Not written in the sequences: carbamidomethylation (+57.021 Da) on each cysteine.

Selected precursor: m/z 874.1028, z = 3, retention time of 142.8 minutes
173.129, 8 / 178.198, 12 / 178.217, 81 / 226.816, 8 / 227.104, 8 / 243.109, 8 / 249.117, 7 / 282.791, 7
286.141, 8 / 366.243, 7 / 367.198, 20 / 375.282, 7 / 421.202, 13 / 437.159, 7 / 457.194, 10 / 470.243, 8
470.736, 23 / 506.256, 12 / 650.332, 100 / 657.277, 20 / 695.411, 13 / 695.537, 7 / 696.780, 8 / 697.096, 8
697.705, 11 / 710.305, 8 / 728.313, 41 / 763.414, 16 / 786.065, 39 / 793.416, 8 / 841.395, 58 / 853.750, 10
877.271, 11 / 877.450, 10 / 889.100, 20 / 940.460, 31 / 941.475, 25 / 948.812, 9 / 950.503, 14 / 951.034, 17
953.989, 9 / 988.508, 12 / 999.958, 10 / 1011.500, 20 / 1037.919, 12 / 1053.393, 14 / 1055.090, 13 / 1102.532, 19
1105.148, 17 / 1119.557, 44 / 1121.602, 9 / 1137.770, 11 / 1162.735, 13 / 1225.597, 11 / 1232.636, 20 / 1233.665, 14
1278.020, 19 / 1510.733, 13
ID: PETEEAALVAVDYINQNLPWGYK (confidence 0.99)
Chemical formula: C120H178N28O38
Calculated mass: 2619.2857 Da
Mass error: +0.3 ppm
Share of listed intensity explained: 46%
Bond coverage: 15 of 22
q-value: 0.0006
Termini: one end was not made by the enzyme
Explained peaks: y5 = 650.332, b8 = 841.395, y9 = 1119.557, b7 = 728.313, b9 = 940.460, b10 = 1011.500, y3 = 367.198, y10 = 1232.636, b6 = 657.277, y9-NH3 = 1102.532, y6 = 763.414, y12 = 1510.733, b12 = 1225.597, y7 = 877.450, b4 = 457.194, int. AVD = 286.141, b7-H2O = 710.305, b2 = 227.104, int. NQ = 243.109

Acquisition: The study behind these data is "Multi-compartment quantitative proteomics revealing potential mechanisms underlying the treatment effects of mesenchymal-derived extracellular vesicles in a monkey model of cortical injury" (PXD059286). The sample was prepared from Macaca mulatta. Aged female rhesus monkeys received a cortical injury to the hand area of primary motor cortex and were given intravenous vehicle (PBS) or mesenchymal stromal cell-derived extracellular vesicles; brain tissue, CSF and plasma proteomes were profiled over time. These runs are depleted plasma collected 14 days after injury, before the second infusion, from six monkeys. Recorded for this sample: material: depleted plasma; health: cortical injury of primary motor cortex; time: 14 days after injury (before second infusion). enzyme=trypsin. MS/MS on Orbitrap Fusion Lumos, fragmentation by HCD.